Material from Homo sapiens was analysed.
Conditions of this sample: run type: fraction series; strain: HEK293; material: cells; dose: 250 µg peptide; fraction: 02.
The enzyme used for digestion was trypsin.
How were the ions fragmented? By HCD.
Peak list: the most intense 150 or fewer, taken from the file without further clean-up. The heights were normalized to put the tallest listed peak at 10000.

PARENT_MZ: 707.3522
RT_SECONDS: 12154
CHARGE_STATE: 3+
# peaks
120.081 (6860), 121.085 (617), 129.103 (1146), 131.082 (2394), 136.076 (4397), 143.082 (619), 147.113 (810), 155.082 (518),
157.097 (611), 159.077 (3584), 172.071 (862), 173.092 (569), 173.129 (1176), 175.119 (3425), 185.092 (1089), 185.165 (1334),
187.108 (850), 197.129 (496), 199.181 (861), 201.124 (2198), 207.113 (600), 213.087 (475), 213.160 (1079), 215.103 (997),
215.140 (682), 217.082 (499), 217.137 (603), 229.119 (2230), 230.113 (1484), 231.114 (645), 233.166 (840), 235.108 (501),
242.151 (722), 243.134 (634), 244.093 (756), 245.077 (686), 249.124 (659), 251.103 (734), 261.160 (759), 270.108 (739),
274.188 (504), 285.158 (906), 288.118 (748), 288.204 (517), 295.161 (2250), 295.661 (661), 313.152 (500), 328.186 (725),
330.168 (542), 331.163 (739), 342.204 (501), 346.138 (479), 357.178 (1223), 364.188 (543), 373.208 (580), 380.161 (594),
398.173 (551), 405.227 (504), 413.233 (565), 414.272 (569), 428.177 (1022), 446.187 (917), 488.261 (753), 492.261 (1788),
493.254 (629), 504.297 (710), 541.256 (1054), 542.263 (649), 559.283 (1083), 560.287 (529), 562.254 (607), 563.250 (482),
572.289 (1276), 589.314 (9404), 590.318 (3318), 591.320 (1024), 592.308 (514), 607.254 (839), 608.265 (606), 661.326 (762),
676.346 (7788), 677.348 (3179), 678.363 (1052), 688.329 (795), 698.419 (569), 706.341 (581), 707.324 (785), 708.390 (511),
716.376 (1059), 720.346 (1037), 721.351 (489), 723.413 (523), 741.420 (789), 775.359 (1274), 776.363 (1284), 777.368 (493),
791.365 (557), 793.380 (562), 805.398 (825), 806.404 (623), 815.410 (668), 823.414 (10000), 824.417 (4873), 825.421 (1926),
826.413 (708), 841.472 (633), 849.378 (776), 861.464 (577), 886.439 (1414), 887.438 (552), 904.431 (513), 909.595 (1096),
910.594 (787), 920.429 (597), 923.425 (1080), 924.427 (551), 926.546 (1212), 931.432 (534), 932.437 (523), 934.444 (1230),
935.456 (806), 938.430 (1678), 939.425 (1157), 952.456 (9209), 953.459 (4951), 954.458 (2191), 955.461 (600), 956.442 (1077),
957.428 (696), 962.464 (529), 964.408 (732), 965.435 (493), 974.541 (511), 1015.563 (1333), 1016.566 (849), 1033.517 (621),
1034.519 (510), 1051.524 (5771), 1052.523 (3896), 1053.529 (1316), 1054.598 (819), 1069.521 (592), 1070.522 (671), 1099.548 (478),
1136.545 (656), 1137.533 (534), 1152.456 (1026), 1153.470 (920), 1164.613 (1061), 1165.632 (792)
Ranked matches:
1. SAATDIFSYLVEFSPSMVR 0.99
PTMs: none; Molecular formula: C96H146N22O30S; Protein: Serine/threonine-protein phosphatase 4 regulatory subunit 3B (PPP4R3B, Q5MIZ7); Position in protein: 381-399; Taxon: Homo sapiens; Precursor neutral mass: 2119.035 Da; Stretches of unproven order: S1-A2, I6-S8
Assigned peaks: 175.119 -> y1+; 274.188 -> y2+; 405.227 -> y3+; 492.261 -> y4+; 589.314 -> y5+; 295.161 -> y5++; 676.346 -> y6+; 823.414 -> y7+; 952.456 -> y8+; 1051.524 -> y9+; 1164.613 -> y10+; 159.077 -> b2+; 230.113 -> b3+; 331.163 -> b4+; 446.187 -> b5+; 793.380 -> b8+; 956.442 -> b9+; 1069.521 -> b10+; 572.289 -> y5-NH3+; 330.168 -> y6-NH3++; 805.398 -> y7-H2O+; 934.444 -> y8-H2O+; 1033.517 -> y9-H2O+; 886.439 -> y15-H2O++; 313.152 -> b4-H2O+; 428.177 -> b5-H2O+; 541.256 -> b6-H2O+; 688.329 -> b7-H2O+; 775.359 -> b8-H2O+; 938.430 -> b9-H2O+; 131.082 -> a2+; 143.082 -> int AA; 155.082 -> int AT-H2O; 157.097 -> int SP-CO; 173.092 -> int AT; 185.092 -> int SP; 185.165 -> int LV-CO; 201.124 -> int DI-CO; 207.113 -> int FS-CO; 213.160 -> int LV; 217.082 -> int TD; 229.119 -> int DI; 231.114 -> int MV; 233.166 -> int IF-CO; 235.108 -> int FS; 251.103 -> int SY; 261.160 -> int IF; 270.108 -> int ATD-H2O; 288.118 -> int ATD; 342.204 -> int LVE; 364.188 -> int SYL; 380.161 -> int FSY-H2O; 398.173 -> int FSY; 120.081 -> immonium F; 136.076 -> immonium Y; 121.085 -> immonium F iso1; 295.661 -> y5++ iso1; 542.263 -> b6-H2O+ iso1; 590.318 -> y5+ iso1; 591.320 -> y5+ iso2; 677.348 -> y6+ iso1; 776.363 -> b8-H2O+ iso1; 777.368 -> b8-H2O+ iso2; 806.404 -> y7-H2O+ iso1; 824.417 -> y7+ iso1; 825.421 -> y7+ iso2; 953.459 -> y8+ iso1; 954.458 -> y8+ iso2; 955.461 -> y8+ iso3; 1034.519 -> y9-H2O+ iso1; 1052.523 -> y9+ iso1; 1053.529 -> y9+ iso2; 1070.522 -> b10+ iso1